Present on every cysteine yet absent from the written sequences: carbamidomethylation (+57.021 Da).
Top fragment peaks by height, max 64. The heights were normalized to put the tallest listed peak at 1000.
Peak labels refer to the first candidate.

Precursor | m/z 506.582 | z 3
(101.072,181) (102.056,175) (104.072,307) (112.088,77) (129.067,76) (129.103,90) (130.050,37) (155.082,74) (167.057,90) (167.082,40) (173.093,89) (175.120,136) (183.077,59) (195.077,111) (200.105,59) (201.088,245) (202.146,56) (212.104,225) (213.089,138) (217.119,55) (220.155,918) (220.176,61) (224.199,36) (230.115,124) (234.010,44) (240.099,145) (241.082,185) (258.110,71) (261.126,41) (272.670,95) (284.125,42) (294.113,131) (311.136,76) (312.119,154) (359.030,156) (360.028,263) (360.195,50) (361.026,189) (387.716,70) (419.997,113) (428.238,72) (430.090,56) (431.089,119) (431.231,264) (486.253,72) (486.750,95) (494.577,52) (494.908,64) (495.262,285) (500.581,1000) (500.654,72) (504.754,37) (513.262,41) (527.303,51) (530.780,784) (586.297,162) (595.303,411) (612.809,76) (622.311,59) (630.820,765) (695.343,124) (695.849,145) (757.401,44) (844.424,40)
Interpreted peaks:
  101.072 a1
  102.056 immonium E
  112.088 immonium R-NH3
  173.093 internal EA-CO
  175.120 y1
  183.077 internal EA-H2O
  200.105 internal AQ
  201.088 internal EA
  230.115 a2
  240.099 b2-H2O
  241.082 b2-NH3
  258.110 b2
  272.670 y4++
  311.136 b3-H2O
  312.119 b3-NH3
  387.716 y6++
  428.238 y3-NH3
  431.231 y7++
  486.253 y8-H2O++
  486.750 y8-NH3++
  495.262 y8++
  500.581 prec-H2O+++
  527.303 y4-NH3
  530.780 y9++
  586.297 y10-H2O++
  595.303 y10++
  622.311 y11-NH3++
  630.820 y11++
  695.343 y12++
  695.849 y12++ isotope
  757.401 y6-NH3
  844.424 y7-NH3
Putative peptide: QEAEAQSTEVNRR (prob. 0.99)
Calculated monoisotopic mass: 1516.7230 Da | Explained intensity: 62% | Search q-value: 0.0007

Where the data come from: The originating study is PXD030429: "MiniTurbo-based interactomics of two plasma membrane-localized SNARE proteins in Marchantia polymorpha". The sample was obtained from Marchantia polymorpha. The proteins had been digested by trypsin. Acquired on Q Exactive with HCD.